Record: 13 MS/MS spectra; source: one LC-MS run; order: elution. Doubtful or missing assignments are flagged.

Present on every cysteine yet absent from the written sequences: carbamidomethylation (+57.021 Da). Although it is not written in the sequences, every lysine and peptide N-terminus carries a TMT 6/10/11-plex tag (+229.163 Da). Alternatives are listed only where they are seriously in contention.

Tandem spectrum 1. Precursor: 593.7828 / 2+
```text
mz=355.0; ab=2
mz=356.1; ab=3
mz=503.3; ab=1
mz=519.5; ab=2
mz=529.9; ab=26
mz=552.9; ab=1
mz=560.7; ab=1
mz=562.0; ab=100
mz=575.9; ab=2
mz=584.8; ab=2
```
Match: M(+15.99)CM(+15.99)TLGGR 60%
Precursor neutral mass: 1185.551 Da
Fragment matches:
584.8 → p-H2O²⁺

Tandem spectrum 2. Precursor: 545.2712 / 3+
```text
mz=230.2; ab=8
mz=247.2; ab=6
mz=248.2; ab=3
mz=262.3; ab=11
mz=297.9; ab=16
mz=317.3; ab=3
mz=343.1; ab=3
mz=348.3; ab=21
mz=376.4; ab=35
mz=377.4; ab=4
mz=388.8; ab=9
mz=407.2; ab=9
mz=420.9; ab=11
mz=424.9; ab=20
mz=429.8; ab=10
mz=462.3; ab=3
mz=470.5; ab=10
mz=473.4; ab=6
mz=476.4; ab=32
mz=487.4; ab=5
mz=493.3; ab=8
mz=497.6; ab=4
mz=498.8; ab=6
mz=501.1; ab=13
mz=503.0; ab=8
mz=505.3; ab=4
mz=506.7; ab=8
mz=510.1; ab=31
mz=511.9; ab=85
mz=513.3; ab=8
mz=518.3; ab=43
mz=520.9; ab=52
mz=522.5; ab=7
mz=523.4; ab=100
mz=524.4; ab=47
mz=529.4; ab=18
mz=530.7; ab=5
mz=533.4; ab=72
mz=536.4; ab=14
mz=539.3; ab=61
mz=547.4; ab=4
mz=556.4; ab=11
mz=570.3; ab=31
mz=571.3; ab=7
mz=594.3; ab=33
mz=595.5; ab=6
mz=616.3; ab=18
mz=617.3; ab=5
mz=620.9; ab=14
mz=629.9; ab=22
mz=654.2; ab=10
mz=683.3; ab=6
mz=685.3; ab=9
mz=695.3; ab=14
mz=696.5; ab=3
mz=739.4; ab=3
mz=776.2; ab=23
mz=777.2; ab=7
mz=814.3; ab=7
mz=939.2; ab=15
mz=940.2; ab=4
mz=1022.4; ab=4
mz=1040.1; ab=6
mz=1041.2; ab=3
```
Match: ADAECYTAM(+15.99)K 99%
Mods: oxidation on M9; Intensity explained: 64%; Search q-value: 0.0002; Precursor neutral mass: 1632.792 Da
Fragment matches:
262.3 → y2²⁺
297.9 → y3²⁺
348.3 → y4²⁺
376.4 → y1
377.4 → y1 13C
388.8 → b5²⁺
420.9 → y5-H2O²⁺
429.8 → y5²⁺
470.5 → b6²⁺
487.4 → b3
505.3 → y2-H2O
510.1 → y6²⁺
511.9 → b7-H2O²⁺
520.9 → b7²⁺
523.4 → y2
524.4 → y2 13C
539.3 → p-H2O³⁺
547.4 → b8-H2O²⁺
556.4 → b8²⁺
594.3 → y3
595.5 → y3 13C
616.3 → b4
617.3 → b4 13C
620.9 → b9-H2O²⁺
629.9 → b9²⁺
695.3 → y4
776.2 → b5
777.2 → b5 13C
939.2 → b6
940.2 → b6 13C
1022.4 → b7-H2O

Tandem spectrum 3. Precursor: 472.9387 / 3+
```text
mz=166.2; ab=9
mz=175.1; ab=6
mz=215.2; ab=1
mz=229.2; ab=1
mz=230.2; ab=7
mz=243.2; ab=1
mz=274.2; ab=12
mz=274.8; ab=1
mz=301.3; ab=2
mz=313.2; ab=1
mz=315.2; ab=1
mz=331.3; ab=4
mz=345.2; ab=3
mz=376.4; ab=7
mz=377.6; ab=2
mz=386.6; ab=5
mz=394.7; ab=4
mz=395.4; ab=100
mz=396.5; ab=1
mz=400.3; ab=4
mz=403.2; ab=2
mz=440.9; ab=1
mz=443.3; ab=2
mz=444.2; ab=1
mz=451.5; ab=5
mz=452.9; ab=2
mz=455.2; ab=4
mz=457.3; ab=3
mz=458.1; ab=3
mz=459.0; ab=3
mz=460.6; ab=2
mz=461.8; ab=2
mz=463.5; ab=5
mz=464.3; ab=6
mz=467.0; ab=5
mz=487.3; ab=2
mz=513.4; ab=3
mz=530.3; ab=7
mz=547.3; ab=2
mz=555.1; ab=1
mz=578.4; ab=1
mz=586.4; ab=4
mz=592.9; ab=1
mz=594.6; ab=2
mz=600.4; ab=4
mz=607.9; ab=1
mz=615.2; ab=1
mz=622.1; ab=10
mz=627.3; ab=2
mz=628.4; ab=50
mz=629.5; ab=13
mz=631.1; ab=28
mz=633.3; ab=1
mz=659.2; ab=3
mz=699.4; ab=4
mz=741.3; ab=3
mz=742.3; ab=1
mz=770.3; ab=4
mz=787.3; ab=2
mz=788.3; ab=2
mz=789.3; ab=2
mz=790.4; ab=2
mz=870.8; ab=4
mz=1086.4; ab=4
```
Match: AVLDLESERR 99%
Mods: only the fixed ones; Intensity explained: 60%; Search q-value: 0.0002; Precursor neutral mass: 1415.794 Da
Fragment matches:
166.2 → y2²⁺
175.1 → y1
274.2 → y4²⁺
301.3 → b1
331.3 → y2
395.4 → y6²⁺
400.3 → b2
443.3 → y3-NH3
452.9 → y7²⁺
513.4 → b3
530.3 → y4-NH3
547.3 → y4
600.4 → a4
622.1 → b9²⁺
628.4 → b4
629.5 → b4 13C
789.3 → y6

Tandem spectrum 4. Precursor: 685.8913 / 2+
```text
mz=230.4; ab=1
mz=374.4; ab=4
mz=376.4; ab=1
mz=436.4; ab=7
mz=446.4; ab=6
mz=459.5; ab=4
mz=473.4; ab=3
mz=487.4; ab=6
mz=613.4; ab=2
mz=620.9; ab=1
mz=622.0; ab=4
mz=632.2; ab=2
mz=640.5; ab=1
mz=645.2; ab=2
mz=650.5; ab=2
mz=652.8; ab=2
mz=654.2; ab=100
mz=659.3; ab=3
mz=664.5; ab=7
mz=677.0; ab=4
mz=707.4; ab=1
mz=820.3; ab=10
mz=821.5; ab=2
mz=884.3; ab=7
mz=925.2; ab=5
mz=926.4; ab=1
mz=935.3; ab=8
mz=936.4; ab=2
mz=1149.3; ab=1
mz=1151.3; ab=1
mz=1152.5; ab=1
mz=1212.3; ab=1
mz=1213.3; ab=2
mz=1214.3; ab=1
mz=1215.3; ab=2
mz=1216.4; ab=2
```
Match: GSIPTYM(+15.99)K 90%
Mods: oxidation on M7; Intensity explained: 16%; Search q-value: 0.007; Precursor neutral mass: 1369.768 Da
Fragment matches:
374.4 → b2
459.5 → a3
487.4 → b3
677.0 → p-H2O²⁺
820.3 → a6
884.3 → y5

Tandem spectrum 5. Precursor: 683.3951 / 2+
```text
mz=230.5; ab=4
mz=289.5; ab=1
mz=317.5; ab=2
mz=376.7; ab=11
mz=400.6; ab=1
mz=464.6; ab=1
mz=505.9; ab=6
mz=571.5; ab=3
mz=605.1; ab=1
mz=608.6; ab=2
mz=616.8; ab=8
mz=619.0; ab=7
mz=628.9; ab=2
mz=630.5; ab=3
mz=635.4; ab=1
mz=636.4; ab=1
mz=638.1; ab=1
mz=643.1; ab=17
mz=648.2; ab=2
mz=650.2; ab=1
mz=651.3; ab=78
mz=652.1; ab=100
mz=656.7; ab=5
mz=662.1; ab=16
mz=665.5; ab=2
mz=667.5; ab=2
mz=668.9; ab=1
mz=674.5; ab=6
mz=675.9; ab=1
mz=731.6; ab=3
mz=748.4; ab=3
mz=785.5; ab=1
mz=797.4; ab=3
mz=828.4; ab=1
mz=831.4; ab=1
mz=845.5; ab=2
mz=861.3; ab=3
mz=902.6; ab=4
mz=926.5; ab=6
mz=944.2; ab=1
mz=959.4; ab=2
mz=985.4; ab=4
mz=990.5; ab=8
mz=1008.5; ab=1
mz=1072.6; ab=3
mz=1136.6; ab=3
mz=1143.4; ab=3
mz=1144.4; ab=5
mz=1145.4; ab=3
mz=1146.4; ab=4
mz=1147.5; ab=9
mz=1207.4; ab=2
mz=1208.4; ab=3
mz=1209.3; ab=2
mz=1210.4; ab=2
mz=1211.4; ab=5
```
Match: SM(+15.99)GNLLEK 90%
Mods: oxidation on M2; Intensity explained: 9%; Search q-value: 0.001; Precursor neutral mass: 1364.776 Da
Fragment matches:
376.7 → y1
674.5 → p-H2O²⁺
731.6 → y4
748.4 → b5
902.6 → y6
990.5 → b7

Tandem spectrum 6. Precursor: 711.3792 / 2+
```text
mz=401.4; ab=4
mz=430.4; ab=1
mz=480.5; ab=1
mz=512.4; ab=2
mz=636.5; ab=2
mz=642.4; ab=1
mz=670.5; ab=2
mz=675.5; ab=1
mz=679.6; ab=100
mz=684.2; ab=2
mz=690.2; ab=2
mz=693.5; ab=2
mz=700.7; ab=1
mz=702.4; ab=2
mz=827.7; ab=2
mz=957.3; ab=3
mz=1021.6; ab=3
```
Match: AEM(+15.99)ELSDLIR 60%
Precursor neutral mass: 1420.744 Da
Fragment matches:
401.4 → y3
702.4 → p-H2O²⁺
1021.6 → b7

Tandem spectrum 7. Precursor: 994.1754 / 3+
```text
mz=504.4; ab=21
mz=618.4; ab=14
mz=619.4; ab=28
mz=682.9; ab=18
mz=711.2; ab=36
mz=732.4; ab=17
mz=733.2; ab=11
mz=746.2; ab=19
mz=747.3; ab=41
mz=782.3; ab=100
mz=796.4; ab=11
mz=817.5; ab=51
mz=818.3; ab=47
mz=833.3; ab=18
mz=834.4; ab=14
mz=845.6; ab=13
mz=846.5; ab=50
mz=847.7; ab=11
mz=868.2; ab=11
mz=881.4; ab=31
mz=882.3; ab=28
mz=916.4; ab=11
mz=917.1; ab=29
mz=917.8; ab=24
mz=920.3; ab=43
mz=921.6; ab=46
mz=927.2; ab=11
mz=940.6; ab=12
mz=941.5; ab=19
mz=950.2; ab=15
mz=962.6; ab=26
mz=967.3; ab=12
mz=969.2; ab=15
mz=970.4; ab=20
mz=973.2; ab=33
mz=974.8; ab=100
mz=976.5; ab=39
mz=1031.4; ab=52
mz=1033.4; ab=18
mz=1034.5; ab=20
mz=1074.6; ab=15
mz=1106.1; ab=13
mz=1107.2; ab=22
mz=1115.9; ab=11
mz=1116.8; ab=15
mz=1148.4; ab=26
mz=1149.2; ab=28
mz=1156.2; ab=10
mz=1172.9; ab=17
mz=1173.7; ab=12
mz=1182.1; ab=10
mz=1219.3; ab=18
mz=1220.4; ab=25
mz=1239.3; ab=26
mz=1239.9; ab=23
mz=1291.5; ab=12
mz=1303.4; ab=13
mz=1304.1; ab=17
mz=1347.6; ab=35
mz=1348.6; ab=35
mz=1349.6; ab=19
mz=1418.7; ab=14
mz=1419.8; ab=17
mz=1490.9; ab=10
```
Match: TEYFAQHEQGAAAGAADISTLDQK 99%
Mods: only the fixed ones; Intensity explained: 49%; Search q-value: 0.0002; Precursor neutral mass: 2979.504 Da
Fragment matches:
504.4 → y2
618.4 → b8²⁺
619.4 → y3
711.2 → b10²⁺
732.4 → y4
746.2 → b11²⁺
782.3 → b12²⁺
817.5 → b13²⁺
833.3 → y5
881.4 → b15²⁺
917.1 → b16²⁺
920.3 → y6
969.2 → b6
974.8 → b17²⁺
1031.4 → b18²⁺
1033.4 → y7
1074.6 → b19²⁺
1106.1 → y20²⁺
1115.9 → b20-H2O²⁺
1148.4 → y8
1239.3 → b22²⁺
1303.4 → b23²⁺
1347.6 → y11
1348.6 → y11 13C
1418.7 → y12

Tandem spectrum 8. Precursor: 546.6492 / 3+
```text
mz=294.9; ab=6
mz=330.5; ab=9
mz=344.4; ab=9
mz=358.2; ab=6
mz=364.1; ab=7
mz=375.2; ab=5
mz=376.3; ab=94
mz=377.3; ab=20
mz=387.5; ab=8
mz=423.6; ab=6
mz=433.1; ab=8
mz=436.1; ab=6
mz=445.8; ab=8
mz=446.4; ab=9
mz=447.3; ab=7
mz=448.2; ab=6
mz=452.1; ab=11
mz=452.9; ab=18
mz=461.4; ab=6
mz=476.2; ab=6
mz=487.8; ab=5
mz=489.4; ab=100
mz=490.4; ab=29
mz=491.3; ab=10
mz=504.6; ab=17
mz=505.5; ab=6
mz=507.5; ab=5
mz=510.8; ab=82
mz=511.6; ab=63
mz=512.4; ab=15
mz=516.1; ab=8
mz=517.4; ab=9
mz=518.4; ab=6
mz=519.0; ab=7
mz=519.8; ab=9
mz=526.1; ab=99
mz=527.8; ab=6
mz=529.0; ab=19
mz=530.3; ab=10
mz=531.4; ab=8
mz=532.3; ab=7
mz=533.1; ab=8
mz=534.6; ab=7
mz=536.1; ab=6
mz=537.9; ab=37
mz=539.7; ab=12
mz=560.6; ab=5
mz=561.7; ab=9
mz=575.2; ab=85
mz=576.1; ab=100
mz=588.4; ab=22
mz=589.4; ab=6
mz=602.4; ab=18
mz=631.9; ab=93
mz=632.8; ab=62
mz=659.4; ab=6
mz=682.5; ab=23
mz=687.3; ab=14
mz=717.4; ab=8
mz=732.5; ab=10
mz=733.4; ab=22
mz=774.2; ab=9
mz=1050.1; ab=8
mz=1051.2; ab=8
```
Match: NM(+15.99)PVSFEVIK 99%
Mods: oxidation on M2; Intensity explained: 44%; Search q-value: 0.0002; Precursor neutral mass: 1636.926 Da
Fragment matches:
344.4 → b1 or b4²⁺
358.2 → y1-H2O
376.3 → y1
377.3 → y1 13C
461.4 → b6²⁺
489.4 → y2
490.4 → y2 13C
526.1 → y7²⁺ or b7²⁺
575.2 → b8²⁺
588.4 → y3
589.4 → y3 13C
631.9 → b9²⁺
659.4 → a4
687.3 → b4
717.4 → y4

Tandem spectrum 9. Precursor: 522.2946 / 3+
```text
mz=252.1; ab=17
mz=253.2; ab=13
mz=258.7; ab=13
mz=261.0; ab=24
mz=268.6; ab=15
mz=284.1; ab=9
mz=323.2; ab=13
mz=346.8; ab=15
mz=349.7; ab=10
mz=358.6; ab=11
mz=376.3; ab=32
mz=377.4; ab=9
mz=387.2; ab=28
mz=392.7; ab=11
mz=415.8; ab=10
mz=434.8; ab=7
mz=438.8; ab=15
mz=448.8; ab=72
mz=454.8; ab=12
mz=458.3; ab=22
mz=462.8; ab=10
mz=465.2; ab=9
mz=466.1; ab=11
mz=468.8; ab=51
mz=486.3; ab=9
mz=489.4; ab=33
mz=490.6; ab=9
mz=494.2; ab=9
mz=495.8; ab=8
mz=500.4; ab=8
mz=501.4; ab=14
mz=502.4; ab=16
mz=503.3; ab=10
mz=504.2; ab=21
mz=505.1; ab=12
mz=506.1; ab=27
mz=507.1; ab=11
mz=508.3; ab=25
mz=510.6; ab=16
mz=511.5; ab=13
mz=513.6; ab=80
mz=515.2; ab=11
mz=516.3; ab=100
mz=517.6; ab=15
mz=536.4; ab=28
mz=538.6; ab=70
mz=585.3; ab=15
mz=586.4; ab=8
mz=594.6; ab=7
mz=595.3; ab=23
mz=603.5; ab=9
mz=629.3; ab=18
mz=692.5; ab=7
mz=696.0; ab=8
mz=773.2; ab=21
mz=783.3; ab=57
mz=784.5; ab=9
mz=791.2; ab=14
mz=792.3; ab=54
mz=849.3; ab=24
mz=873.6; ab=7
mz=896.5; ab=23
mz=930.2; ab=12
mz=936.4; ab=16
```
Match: AQSSLGYIPLMR 99%
Mods: only the fixed ones; Intensity explained: 25%; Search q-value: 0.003; Precursor neutral mass: 1563.862 Da
Fragment matches:
387.2 → b6²⁺
468.8 → b7²⁺
516.3 → y4 or b3
585.3 → b4-H2O
629.3 → y5
696.0 → b11²⁺
773.2 → b6
792.3 → y6
849.3 → y7
936.4 → b7

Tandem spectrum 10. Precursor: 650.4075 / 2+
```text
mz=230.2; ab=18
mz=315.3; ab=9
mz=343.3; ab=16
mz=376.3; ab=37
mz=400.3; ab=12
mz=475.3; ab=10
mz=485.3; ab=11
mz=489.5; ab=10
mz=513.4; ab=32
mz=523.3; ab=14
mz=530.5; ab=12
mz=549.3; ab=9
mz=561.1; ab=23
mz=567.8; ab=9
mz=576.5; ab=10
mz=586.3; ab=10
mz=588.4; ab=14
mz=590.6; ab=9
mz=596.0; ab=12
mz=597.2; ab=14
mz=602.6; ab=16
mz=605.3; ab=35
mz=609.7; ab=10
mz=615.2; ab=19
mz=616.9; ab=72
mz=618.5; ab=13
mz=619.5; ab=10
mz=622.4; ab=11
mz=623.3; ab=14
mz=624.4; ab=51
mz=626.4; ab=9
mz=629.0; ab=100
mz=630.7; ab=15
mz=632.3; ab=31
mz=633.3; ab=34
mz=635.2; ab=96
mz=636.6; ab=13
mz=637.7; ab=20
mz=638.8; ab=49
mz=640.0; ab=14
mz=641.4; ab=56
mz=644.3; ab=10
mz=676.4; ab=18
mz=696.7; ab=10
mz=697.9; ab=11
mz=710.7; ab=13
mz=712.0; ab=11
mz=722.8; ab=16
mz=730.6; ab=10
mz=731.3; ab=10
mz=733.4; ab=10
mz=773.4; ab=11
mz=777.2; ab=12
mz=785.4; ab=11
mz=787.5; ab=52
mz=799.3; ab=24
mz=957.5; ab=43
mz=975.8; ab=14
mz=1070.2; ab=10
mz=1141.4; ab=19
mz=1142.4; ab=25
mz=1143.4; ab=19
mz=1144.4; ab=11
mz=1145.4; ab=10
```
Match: LGLYTFK 99%
Mods: only the fixed ones; Intensity explained: 26%; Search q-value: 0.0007; Precursor neutral mass: 1298.800 Da
Fragment matches:
315.3 → a1
343.3 → b1
376.3 → y1
400.3 → b2
485.3 → a3
513.4 → b3
523.3 → y2
624.4 → y3
641.4 → p-H2O²⁺
676.4 → b4
787.5 → y4
957.5 → y6

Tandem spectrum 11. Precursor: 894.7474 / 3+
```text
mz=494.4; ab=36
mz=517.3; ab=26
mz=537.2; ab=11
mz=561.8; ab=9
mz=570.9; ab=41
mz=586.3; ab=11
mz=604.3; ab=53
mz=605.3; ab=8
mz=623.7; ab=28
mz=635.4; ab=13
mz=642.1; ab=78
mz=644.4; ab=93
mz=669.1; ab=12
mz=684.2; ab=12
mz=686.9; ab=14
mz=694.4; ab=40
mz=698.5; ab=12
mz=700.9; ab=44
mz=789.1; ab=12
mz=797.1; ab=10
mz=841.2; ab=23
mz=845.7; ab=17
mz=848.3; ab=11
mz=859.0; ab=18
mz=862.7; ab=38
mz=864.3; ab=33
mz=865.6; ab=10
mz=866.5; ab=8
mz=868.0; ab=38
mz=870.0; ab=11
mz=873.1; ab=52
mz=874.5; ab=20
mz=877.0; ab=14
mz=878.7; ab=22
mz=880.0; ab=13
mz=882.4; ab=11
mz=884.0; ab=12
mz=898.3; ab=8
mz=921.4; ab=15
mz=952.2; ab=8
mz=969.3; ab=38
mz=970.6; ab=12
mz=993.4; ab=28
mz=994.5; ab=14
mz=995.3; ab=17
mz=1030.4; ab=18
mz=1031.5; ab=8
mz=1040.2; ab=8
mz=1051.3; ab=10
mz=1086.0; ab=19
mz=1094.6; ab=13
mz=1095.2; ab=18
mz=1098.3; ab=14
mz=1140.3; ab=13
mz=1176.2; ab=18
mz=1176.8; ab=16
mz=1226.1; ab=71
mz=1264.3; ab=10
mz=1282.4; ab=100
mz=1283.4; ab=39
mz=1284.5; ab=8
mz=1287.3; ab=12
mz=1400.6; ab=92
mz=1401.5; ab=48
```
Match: DTASPYEM(+15.99)M(+15.99)LPSEAGFAEYVGR 99%
Mods: oxidation on M8 and oxidation on M9; Intensity explained: 60%; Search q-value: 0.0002; Precursor neutral mass: 2681.220 Da
Fragment matches:
494.4 → y4
517.3 → b3
604.3 → b4
605.3 → b4 13C
642.1 → y12²⁺
694.4 → y6
698.5 → y13²⁺
841.2 → y7
845.7 → y15²⁺
848.3 → b13-H2O²⁺
864.3 → b6
884.0 → b14-H2O²⁺
898.3 → y8
921.4 → b15²⁺
952.2 → y9-NH3
969.3 → y9
993.4 → b7
994.5 → b7 13C
995.3 → b16²⁺
1030.4 → b17²⁺
1040.2 → y18²⁺
1086.0 → b18-H2O²⁺
1095.2 → b18²⁺
1098.3 → y10
1140.3 → b8
1176.8 → b19²⁺
1226.1 → b20²⁺
1282.4 → y12
1283.4 → y12 13C
1287.3 → b9
1400.6 → b10
1401.5 → b10 13C

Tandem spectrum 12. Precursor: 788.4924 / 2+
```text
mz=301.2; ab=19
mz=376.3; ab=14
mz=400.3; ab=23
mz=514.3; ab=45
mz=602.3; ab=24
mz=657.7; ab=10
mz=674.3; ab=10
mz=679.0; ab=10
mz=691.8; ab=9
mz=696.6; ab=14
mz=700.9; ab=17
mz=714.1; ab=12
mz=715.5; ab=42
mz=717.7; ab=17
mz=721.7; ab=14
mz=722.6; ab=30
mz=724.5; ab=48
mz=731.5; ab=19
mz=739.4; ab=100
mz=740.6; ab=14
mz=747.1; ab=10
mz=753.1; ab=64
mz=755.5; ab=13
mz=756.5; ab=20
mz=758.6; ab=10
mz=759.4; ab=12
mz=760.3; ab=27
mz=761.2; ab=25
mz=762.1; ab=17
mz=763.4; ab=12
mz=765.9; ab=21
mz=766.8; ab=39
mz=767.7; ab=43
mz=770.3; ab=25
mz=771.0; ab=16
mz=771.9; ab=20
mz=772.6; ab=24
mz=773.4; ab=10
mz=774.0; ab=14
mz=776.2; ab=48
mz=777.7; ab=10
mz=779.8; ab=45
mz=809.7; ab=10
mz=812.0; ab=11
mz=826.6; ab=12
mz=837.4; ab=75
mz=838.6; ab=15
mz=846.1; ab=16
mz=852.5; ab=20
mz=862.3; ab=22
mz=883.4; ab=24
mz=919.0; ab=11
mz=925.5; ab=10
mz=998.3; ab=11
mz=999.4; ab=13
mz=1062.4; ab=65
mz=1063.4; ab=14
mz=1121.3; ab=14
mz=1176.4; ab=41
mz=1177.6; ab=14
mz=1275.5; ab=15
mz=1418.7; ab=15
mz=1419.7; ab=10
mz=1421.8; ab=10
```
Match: AVNPIIPPTGLVR 90%
Mods: only the fixed ones; Intensity explained: 39%; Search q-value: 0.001; Precursor neutral mass: 1574.970 Da
Fragment matches:
301.2 → b1
400.3 → b2
514.3 → b3
696.6 → a5
724.5 → b5
739.4 → y7
740.6 → y7 13C
779.8 → p-H2O²⁺
837.4 → b6
838.6 → b6 13C
852.5 → y8
1062.4 → y10
1063.4 → y10 13C
1176.4 → y11
1177.6 → y11 13C
1275.5 → y12

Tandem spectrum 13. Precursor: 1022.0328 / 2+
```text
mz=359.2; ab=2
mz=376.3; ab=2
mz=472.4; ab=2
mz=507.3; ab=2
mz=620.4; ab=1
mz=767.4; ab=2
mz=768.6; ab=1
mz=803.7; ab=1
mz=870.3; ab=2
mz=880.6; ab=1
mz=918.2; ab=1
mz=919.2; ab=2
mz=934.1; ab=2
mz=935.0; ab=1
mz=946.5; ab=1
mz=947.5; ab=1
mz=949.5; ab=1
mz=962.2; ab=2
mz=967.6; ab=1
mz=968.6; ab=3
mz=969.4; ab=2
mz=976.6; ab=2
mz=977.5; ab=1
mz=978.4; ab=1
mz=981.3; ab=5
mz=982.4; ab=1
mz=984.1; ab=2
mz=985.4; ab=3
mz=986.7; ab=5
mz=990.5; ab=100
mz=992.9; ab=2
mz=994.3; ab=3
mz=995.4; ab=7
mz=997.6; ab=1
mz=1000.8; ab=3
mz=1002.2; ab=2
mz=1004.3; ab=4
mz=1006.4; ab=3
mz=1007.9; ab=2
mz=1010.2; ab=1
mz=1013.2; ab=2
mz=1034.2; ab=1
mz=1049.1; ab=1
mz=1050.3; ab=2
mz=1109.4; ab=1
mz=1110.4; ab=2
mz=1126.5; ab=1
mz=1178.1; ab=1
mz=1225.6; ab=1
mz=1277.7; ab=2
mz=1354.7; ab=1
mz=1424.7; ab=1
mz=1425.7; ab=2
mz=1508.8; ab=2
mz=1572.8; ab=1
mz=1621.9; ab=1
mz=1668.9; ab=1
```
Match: EIM(+15.99)AEDDQVFLMK 90%
Mods: oxidation on M3; Intensity explained: 0%; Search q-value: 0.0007; Precursor neutral mass: 2042.051 Da
Fragment matches: none made

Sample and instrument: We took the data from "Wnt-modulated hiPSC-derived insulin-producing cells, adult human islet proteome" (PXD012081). organism=Homo sapiens. Cells and islets lysed, FASP digestion, TMT 11-plex labelling, offline basic pH reversed-phase fractionation into 12 fractions; nanoLC (Accucore C18, 2.5 h gradient) on Orbitrap Fusion with multi-notch SPS-MS3 quantification. Sample conditions: run type: fraction series; material: hiPSC-derived pancreatic endocrine cells and adult pancreatic islets (mixed in TMT pool); extract: basic pH reversed-phase peptide fraction. Proteolytic enzyme: trypsin. Spectra were recorded on Orbitrap Fusion using CID fragmentation. Expect fragment mass errors of up to 0.5 m/z.